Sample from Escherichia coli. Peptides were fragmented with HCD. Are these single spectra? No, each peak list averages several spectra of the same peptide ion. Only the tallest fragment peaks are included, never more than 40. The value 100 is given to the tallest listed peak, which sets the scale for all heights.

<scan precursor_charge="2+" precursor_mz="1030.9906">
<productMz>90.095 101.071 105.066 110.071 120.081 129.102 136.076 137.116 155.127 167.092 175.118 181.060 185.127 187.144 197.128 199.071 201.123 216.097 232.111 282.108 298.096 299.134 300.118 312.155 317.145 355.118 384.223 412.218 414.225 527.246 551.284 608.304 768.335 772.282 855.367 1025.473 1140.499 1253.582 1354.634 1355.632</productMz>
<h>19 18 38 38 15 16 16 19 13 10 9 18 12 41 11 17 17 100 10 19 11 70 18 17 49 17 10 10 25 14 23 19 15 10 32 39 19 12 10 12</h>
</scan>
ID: SQT(+57.02)IDLTLDGLSC(+57.02)GH(+57.02)CVK, 0.50 / SQT(+57.02)IDLTLD(+57.02)GLSC(+57.02)GHCVK, 0.05 / SQT(+57.02)ID(+57.02)LTLDGLSC(+57.02)GHCVK, 0.05
Fragment matches (top candidate): b2 at 216.097, y1-H2O at 129.102, b2-NH3 at 199.071, imm Q at 101.071, imm H at 110.071